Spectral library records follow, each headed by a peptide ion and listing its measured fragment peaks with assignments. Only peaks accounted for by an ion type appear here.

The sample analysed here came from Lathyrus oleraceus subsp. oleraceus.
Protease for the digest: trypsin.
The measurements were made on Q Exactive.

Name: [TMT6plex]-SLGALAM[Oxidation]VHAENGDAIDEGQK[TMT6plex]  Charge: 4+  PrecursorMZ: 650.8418
x=110.072 y=53 = imm(H)
x=209.103 y=12 = int(HA)
x=217.082 y=14 = int(DE-CO)
x=230.170 y=72 = tag ion
x=245.077 y=17 = int(DE)
x=317.202 y=12 = b1
x=376.275 y=100 = y1
x=402.292 y=6 = a2
x=430.286 y=12 = b2
x=486.324 y=9 = y2-H2O
x=487.308 y=42 = b3
x=504.334 y=19 = y2
x=530.349 y=9 = a4
x=544.329 y=11 = y3-NH3
x=558.345 y=45 = b4
x=561.356 y=86 = y3
x=671.429 y=38 = b5
x=672.385 y=7 = y4-H2O
x=690.398 y=20 = y4
x=742.466 y=63 = b6
x=805.425 y=23 = y5
x=825.503 y=46 = b7-CH4SO
x=889.502 y=41 = b7
x=924.570 y=34 = b8-CH4SO
x=988.571 y=28 = b8
x=1061.626 y=31 = b9-CH4SO
x=1097.635 y=24 = a9
x=1125.626 y=39 = b9
x=1132.665 y=24 = b10-CH4SO
x=1196.666 y=20 = b10
x=1261.706 y=18 = b11-CH4SO
x=1325.710 y=18 = b11
x=1375.750 y=13 = b12-CH4SO
x=1439.750 y=8 = b12
x=1496.772 y=11 = b13
x=1547.799 y=67 = b14-CH4SO
x=1593.778 y=14 = b14-H2O
x=1611.802 y=74 = b14
x=1618.844 y=13 = b15-CH4SO
x=1682.839 y=12 = b15
Probability correct: 0.99

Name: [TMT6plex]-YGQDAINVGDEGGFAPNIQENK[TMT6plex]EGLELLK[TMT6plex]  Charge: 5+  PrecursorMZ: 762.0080
x=120.081 y=29 = imm(F)
x=169.098 y=4 = int(AP)
x=186.124 y=10 = int(NV-CO)
x=212.103 y=27 = int(PN)
x=214.119 y=5 = int(NV)
x=228.134 y=7 = int(IN)
x=230.170 y=37 = tag ion
x=244.093 y=3 = int(QD)
x=245.076 y=3 = int(DE)
x=262.118 y=7 = int(GGF)
x=284.087 y=4 = int(GDE-H2O)
x=302.098 y=3 = int(GDE)
x=325.186 y=8 = int(PNI)
x=365.239 y=3 = a1
x=376.275 y=45 = y1
x=393.233 y=8 = b1
x=450.255 y=5 = b2
x=489.360 y=27 = y2
x=578.314 y=9 = b3
x=601.350 y=3 = int(ENK[TMT6plex])
x=602.444 y=15 = y3
x=693.340 y=100 = b4
x=731.487 y=10 = y4
x=736.384 y=7 = a5
x=764.377 y=95 = b5
x=849.465 y=7 = a6
x=871.505 y=4 = y11-NH3²⁺
x=877.461 y=32 = b6
x=901.591 y=10 = y6
x=991.503 y=36 = b7
x=1030.637 y=4 = y7
x=1090.576 y=13 = b8
x=1387.891 y=5 = y8
x=1501.935 y=15 = y9
x=1612.964 y=5 = y10-H2O
x=1630.978 y=20 = y10
x=1741.017 y=4 = y11-H2O
x=1759.036 y=19 = y11
x=1872.119 y=6 = y12
x=1986.164 y=5 = y13
x=2066.196 y=7 = y14-NH3
x=2083.214 y=24 = y14
Probability correct: 0.99